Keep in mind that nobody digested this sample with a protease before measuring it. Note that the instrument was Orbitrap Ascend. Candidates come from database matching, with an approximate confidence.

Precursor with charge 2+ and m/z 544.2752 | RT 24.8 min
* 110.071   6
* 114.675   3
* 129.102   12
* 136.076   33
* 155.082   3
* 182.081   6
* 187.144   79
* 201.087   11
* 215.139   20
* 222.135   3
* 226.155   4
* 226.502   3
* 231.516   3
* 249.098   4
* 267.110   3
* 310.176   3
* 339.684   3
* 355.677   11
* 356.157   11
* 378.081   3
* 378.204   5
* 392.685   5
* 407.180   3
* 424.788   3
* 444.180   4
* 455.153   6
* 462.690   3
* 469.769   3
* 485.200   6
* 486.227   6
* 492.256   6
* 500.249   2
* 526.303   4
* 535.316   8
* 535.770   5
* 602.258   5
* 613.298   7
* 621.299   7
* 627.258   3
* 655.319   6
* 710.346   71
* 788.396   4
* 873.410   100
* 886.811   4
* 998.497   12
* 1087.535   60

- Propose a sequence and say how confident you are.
  TLYPKEHEA (high)

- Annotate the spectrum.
  110.07 immonium H, 136.08 immonium Y, 187.14 a2, 201.09 y2-H2O, 215.14 b2, 226.16 internal PK, 249.10 internal EH-H2O, 267.11 internal EH, 355.68 y6^2+, 356.16 y3, 378.20 b3, 485.20 y4, 492.26 internal PKEH, 613.30 y5, 621.30 internal PKEHE, 710.35 y6, 873.41 y7, 998.50 b8

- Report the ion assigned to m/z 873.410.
  The peak at m/z 873.410 belongs to y7, i.e. the last 7 residues (YPKEHEA), charge 1+.